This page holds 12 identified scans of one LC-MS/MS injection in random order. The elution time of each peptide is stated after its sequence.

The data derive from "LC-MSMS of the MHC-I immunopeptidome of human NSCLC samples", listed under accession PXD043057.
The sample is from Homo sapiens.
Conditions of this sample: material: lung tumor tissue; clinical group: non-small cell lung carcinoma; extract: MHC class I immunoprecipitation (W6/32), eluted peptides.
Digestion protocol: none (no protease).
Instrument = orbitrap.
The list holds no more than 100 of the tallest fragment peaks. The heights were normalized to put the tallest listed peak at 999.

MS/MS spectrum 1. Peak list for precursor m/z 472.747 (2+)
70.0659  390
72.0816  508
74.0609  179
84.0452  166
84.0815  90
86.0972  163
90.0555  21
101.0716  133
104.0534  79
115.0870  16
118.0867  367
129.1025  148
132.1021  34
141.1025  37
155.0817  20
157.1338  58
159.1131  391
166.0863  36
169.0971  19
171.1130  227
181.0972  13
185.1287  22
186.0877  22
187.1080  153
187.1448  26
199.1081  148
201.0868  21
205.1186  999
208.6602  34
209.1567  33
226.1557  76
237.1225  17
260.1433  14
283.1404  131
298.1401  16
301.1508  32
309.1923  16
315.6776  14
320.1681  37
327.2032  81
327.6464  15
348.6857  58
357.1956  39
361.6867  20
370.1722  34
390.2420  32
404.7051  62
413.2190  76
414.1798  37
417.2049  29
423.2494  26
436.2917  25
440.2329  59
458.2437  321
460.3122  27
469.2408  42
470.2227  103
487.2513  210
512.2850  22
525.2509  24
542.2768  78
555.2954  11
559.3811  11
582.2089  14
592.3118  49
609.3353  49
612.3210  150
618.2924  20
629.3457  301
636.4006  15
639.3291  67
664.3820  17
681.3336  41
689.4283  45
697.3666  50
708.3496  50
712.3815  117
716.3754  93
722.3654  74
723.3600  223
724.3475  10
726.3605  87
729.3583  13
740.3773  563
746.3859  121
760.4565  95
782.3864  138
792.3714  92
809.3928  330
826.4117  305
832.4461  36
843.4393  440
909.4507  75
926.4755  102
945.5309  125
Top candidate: TPKMPGQSV
Estimated confidence: 0.99
Identified fragments:
70.07,P immonium
72.08,V immonium
74.06,a1
84.05,Q-NH3 immonium
84.08,K-NH3 immonium
101.07,Q immonium
104.05,M immonium
118.09,y1
155.08,internal PG
171.11,a2
181.10,b2-H2O
186.09,internal GQ
187.11,y2-H2O
199.11,b2
205.12,y2
226.16,internal PK
260.14,internal KM
283.14,internal PGQ
309.19,b3-H2O
327.20,b3
357.20,internal PKM
361.69,b7-H2O++
370.17,internal PGQS
413.22,y8-H2O++
414.18,internal MPGQ
440.23,b4-H2O
458.24,b4
469.24,y5-H2O
470.22,y5-NH3
487.25,y5
555.30,b5
612.32,b6
618.29,y6
639.33,internal PKMPGQ
712.38,a7
722.37,b7-H2O
729.36,y7-NH3
740.38,b7
746.39,y7
809.39,b8-H2O
826.41,y8-NH3
843.44,y8
RT (min): 36.3

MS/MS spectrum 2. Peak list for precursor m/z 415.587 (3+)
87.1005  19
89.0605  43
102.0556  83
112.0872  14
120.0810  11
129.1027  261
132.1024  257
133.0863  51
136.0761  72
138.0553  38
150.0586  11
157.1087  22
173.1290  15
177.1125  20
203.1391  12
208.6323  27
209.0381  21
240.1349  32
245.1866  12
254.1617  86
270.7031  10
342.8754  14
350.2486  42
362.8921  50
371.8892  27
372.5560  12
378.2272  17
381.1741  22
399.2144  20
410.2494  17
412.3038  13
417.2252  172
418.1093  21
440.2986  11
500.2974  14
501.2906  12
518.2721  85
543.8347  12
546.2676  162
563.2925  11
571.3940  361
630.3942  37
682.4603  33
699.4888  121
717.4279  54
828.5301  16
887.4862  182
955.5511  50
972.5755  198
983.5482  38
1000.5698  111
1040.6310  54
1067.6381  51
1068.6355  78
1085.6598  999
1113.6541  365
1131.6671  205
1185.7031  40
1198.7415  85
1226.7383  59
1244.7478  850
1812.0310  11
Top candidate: RPYEKGRLII
Estimated confidence: 0.99
Identified fragments:
102.06,E immonium
112.09,R-NH3 immonium
132.10,y1
136.08,Y immonium
245.19,y2
254.16,b2
350.25,y6++
399.21,b3-H2O
417.23,b3
440.30,internal GRLI
518.27,a4
546.27,b4
571.39,y5
682.46,y6-NH3
699.49,y6
828.53,y7
887.49,b7
972.58,a8
983.55,b8-NH3
1000.57,b8
1085.66,a9
1113.65,b9
1244.75,parent
RT (min): 51.3

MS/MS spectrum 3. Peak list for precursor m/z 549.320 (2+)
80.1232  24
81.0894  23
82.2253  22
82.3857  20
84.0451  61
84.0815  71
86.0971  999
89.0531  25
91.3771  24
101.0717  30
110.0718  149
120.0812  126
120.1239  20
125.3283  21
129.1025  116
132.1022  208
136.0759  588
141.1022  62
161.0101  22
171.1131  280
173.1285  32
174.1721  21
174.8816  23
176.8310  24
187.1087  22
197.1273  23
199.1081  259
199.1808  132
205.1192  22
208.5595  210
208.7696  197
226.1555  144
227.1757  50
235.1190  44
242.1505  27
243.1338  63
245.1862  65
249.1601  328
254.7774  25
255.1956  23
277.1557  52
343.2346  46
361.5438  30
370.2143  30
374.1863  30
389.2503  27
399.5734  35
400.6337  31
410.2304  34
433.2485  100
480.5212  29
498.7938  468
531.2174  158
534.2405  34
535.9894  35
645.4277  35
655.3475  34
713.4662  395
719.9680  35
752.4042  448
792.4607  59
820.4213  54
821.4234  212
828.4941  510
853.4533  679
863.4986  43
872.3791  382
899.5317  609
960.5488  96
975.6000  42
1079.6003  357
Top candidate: TPADARIQIL
Estimated confidence: 0.99
Identified fragments:
84.05,Q-NH3 immonium
86.10,L/I immonium
101.07,Q immonium
132.10,y1
171.11,a2
199.11,b2
227.18,y2-H2O
242.15,a3
245.19,y2
498.79,y9++
713.47,y6
828.49,y7
853.45,b8
899.53,y8
RT (min): 72.2

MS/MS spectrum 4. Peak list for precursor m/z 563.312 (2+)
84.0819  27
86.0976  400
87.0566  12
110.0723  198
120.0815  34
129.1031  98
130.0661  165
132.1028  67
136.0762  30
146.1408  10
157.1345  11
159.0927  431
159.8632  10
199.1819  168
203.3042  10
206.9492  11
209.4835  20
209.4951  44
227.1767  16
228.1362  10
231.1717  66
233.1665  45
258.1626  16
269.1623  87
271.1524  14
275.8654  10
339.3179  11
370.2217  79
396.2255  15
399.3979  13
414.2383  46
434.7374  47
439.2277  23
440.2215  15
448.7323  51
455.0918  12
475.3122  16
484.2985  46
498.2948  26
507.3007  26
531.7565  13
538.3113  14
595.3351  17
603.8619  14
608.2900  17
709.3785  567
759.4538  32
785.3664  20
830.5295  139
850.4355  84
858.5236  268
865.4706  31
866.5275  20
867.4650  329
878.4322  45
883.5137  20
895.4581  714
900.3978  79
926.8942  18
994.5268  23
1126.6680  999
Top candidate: NRVPAGNWVL
Estimated confidence: 0.99
Identified fragments:
86.10,L/I immonium
87.06,a1
132.10,y1
159.09,W immonium
231.17,y2
271.15,b2
370.22,b3
439.23,b8-H2O++
538.31,b5
595.34,b6
709.38,b7
867.47,a8
878.43,b8-NH3
895.46,b8
994.53,b9
RT (min): 80.9

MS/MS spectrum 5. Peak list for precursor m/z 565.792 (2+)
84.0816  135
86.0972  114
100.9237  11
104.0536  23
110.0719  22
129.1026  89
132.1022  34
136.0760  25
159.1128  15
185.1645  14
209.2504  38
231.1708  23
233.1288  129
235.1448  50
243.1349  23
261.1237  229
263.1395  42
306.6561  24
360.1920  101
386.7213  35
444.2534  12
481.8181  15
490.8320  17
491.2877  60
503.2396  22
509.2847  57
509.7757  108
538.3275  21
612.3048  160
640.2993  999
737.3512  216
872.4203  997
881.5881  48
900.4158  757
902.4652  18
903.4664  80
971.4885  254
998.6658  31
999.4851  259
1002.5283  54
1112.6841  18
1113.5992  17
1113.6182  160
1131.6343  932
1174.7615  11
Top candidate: MRSQHPYVL
Estimated confidence: 0.99
Identified fragments:
86.10,L/I immonium
104.05,M immonium
110.07,H immonium
132.10,y1
136.08,Y immonium
231.17,y2
360.19,internal PYV
491.29,y4
503.24,b4
612.30,a5
640.30,b5
737.35,b6
872.42,a7
900.42,b7
971.49,a8
999.49,b8
RT (min): 47.6

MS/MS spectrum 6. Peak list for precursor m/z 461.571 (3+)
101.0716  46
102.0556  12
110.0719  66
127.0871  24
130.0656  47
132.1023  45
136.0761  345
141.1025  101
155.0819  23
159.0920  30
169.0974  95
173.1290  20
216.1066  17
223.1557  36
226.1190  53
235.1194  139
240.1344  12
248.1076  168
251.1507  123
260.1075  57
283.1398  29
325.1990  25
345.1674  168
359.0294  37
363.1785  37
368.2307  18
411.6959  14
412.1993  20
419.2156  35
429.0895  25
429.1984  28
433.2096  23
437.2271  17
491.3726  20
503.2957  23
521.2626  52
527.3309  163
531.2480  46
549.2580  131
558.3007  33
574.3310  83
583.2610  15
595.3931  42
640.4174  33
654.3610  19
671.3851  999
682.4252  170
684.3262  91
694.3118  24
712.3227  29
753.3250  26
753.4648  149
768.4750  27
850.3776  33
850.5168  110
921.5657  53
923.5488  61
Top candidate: HPQWYPARQSL
Estimated confidence: 0.99
Identified fragments:
101.07,Q immonium
110.07,H immonium
132.10,y1
136.08,Y immonium
159.09,W immonium
226.12,internal PQ
235.12,b2
325.20,internal PAR
345.17,b3-H2O
363.18,b3
412.20,internal PQW
503.30,y4
521.26,a4
531.25,b4-H2O
549.26,b4
574.33,y5
654.36,y6-NH3
671.39,y6
684.33,a5
694.31,b5-H2O
712.32,b5
Another precursor seems to contribute: APAPRPSLL, 2+, precursor 461.28. Ions: b2 169.10, b3 240.13, y6 682.43, y7 753.46, y8 850.52
RT (min): 57.7

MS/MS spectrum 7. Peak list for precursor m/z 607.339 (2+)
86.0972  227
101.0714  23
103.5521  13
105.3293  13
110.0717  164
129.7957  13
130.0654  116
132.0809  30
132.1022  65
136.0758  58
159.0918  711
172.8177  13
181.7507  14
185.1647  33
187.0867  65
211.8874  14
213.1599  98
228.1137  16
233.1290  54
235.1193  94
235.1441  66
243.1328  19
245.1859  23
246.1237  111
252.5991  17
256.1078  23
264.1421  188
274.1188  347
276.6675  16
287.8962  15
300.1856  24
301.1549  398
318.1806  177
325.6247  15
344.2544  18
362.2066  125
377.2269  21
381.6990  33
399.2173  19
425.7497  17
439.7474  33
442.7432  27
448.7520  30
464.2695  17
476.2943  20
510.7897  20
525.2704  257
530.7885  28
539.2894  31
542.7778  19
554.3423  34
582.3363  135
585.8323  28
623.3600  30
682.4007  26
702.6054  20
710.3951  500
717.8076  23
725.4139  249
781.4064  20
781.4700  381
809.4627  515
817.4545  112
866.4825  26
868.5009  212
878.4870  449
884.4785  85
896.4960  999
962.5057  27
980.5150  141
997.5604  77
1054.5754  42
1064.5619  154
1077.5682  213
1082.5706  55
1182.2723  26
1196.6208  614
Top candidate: SPRQIQVSWL
Estimated confidence: 0.99
Identified fragments:
86.10,L/I immonium
101.07,Q immonium
132.10,y1
159.09,W immonium
246.12,internal SW-CO
256.11,internal SW-H2O
274.12,internal SW
318.18,y2
439.75,b8-H2O++
448.75,b8++
554.34,a5
582.34,b5
623.36,internal PRQIQ
682.40,a6
710.40,b6
781.47,a7
809.46,b7
868.50,a8
878.49,b8-H2O
896.50,b8
1054.58,a9
1064.56,b9-H2O
1082.57,b9
RT (min): 88.7

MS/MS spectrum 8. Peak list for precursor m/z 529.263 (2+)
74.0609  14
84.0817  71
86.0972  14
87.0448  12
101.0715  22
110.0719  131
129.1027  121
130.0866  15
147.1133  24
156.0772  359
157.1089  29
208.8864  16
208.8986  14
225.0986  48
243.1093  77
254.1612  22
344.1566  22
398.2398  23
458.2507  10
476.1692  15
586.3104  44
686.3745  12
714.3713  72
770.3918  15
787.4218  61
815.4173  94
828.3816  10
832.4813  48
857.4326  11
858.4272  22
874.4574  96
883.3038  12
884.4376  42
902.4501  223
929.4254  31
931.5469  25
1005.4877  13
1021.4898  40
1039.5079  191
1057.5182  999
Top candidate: RPGFQQTSH
Estimated confidence: 0.99
Identified fragments:
74.06,T immonium
101.07,Q immonium
110.07,H immonium
156.08,y1
225.10,y2-H2O
243.11,y2
254.16,b2
344.16,y3
458.25,b4
586.31,b5
686.37,a6
714.37,b6
787.42,a7
815.42,b7
874.46,a8
884.44,b8-H2O
902.45,b8
1057.52,parent
RT (min): 16.4

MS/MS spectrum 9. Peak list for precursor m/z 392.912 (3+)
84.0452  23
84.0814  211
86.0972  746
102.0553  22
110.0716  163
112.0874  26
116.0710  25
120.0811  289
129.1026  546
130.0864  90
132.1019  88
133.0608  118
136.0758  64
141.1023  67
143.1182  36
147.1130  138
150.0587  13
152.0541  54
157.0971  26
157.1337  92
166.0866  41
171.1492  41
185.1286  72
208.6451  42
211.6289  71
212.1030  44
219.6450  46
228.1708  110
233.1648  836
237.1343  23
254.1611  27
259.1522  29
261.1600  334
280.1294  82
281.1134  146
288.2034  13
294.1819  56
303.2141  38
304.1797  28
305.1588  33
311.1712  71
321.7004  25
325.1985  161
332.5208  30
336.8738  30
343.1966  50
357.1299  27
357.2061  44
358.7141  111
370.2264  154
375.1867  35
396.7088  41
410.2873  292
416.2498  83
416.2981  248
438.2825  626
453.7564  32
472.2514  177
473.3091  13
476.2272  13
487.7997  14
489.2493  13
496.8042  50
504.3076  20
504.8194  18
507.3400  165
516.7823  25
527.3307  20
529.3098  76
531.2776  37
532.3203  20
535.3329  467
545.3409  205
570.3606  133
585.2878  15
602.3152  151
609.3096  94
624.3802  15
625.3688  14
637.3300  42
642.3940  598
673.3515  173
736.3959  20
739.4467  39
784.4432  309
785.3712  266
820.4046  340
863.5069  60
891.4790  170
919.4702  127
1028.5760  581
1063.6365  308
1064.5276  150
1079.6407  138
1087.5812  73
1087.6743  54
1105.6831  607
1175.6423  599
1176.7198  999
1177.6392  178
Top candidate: APRIPPEKRI
Estimated confidence: 0.99
Identified fragments:
84.05,E-H2O immonium
84.08,K-NH3 immonium
86.10,L/I immonium
102.06,E immonium
112.09,R-NH3 immonium
132.10,y1
141.10,a2
219.65,b4++
288.20,y2
321.70,y5++
325.20,b3
370.23,y6++
410.29,a4
416.30,y3
438.28,b4
504.82,y8++
507.34,a5
527.33,y4-H2O
535.33,b5
545.34,y4
624.38,y5-H2O
625.37,y5-NH3
642.39,y5
739.45,y6
1087.67,y9-H2O
1105.68,y9
1176.72,parent
RT (min): 31.6

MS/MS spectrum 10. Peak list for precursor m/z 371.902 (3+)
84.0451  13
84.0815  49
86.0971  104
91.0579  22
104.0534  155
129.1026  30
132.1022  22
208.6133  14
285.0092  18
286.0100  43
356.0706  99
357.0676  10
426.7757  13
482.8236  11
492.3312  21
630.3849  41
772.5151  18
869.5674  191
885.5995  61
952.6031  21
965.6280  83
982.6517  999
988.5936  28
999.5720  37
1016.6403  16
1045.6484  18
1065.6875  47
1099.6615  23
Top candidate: MPIRKIRSL
Estimated confidence: 0.99
Identified fragments:
84.08,K-NH3 immonium
86.10,L/I immonium
104.05,M immonium
132.10,y1
482.82,y8-H2O++
772.52,y6
885.60,y7
965.63,y8-NH3
982.65,y8
RT (min): 43.5

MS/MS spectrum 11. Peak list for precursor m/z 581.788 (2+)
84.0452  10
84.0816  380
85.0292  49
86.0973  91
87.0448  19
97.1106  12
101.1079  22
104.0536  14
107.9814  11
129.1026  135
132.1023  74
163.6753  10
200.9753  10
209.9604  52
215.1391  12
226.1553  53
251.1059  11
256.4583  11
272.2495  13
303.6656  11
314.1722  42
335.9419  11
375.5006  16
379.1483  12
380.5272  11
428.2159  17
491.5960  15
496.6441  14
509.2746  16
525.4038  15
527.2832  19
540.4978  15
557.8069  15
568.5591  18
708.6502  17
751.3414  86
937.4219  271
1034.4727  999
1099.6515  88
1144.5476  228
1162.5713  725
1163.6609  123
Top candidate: KPWERTNTM
Estimated confidence: 0.99
Identified fragments:
84.05,E-H2O immonium
84.08,K-NH3 immonium
101.11,a1
104.05,M immonium
226.16,b2
251.11,y2
751.34,y6
937.42,y7
1034.47,y8
1162.57,parent
RT (min): 31.8

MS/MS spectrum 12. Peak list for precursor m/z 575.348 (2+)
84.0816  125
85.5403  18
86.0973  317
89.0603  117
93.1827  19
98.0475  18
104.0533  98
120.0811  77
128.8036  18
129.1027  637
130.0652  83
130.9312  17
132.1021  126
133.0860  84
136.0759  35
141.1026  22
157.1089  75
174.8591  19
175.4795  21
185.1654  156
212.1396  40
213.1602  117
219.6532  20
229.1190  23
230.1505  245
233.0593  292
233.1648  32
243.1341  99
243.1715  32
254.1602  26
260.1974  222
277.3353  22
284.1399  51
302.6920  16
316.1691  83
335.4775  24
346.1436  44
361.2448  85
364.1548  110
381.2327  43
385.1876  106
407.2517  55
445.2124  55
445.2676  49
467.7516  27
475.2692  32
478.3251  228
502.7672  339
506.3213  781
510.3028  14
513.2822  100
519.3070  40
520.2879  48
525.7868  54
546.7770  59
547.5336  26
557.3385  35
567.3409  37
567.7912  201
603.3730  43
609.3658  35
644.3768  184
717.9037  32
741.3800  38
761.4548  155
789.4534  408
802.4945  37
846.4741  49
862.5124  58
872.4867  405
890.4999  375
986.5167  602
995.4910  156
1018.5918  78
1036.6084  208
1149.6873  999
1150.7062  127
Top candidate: RIHVPWTKL
Estimated confidence: 0.99
Identified fragments:
84.08,K-NH3 immonium
86.10,L/I immonium
132.10,y1
243.17,y2-NH3
260.20,y2
361.24,y3
385.19,internal PWT
407.25,b3
478.33,a4
506.32,b4
513.28,internal PWTK
603.37,b5
644.38,y5
761.45,a6
789.45,b6
872.49,b7-H2O
890.50,b7
1018.59,b8
1149.69,parent
RT (min): 71.4